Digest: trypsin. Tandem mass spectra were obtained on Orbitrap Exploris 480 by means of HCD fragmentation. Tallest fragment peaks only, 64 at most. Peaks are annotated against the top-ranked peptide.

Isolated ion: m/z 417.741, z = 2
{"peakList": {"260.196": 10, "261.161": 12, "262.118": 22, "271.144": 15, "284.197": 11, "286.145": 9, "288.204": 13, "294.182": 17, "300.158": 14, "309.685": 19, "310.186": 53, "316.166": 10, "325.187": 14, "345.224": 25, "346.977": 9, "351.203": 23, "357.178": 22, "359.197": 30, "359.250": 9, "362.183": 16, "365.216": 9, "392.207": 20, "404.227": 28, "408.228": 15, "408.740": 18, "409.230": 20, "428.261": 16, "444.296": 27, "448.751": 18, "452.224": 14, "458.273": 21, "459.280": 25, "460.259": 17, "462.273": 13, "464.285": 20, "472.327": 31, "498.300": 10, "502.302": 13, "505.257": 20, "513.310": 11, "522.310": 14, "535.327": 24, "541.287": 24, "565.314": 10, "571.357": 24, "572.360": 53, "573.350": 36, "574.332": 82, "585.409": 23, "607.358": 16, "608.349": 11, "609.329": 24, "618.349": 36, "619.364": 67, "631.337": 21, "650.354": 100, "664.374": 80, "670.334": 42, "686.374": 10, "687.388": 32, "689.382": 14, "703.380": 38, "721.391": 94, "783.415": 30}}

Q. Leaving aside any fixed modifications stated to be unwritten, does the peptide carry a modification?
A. No modification to report.

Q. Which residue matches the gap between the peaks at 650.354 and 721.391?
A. The gap comes to 71.037. The residue that fits is alanine (A), residue mass 71.037.

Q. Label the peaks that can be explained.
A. 294.182 y2 +FK, 351.203 y3 +G, 464.285 y4 +L, 535.327 y5 +A, 650.354 y6 +D, 721.391 y7 +A, 300.158 b3 +LAD, 703.380 y7-H2O, 408.740 precursor-H2O²⁺, 409.230 precursor-NH3²⁺, 357.178 int. DALG

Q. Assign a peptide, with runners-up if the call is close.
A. LADALGFK
Conf.: confident, 99%
Next best: n/a
Probable second peptide in the scan: LAAVLLEHGATR (3+), giving 404.227 y4, 541.287 y5, 670.334 y6, 783.415 y7